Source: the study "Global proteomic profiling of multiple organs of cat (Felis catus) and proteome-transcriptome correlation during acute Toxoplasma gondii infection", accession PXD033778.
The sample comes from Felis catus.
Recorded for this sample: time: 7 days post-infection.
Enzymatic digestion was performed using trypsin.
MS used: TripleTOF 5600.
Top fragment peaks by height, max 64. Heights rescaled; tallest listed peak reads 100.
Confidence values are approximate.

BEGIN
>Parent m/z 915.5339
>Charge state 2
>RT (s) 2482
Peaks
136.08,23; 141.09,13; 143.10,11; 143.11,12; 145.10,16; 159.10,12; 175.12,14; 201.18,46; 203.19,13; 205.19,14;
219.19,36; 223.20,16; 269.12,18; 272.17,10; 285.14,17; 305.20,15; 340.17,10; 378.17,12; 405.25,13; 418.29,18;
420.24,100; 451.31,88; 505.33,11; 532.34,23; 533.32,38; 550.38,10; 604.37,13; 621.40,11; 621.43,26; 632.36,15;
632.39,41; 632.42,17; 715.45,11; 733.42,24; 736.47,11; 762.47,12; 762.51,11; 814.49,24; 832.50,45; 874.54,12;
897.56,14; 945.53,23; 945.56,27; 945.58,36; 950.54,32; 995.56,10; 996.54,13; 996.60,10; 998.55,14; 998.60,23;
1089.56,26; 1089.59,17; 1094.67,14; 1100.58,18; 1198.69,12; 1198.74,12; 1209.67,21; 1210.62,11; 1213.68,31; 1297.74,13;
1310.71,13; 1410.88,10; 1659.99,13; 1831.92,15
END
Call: [iTRAQ8plex]-DLVTVYVDAVK[iTRAQ8plex] - fairly high, 90%
Modifications: an iTRAQ 8-plex tag on the N-terminus and an iTRAQ 8-plex tag on K11
Monoisotopic mass: 1829.0760 Da
Matched intensity: 39%
Cleavages seen: 9 of 10
Protein: Apolipoprotein A-I (APOA1, A0ABI7YH13)
Residues: 86-96
Protein's organism: Felis catus
Measured neutral mass: 1829.053 Da
Ion assignments:
- b1, 420.24
- y1, 451.31
- b5, 832.50
- b3, 632.39
- b2, 533.32
- y3, 621.43
- b5-H2O, 814.49
- y6, 998.60
- imm(Y), 136.08
- b8, 1209.67
- internal-YVD, 378.17
- y8, 1198.69
- a2, 505.33
- y4, 736.47
- b6, 995.56
- y2, 550.38
- y10, 1410.88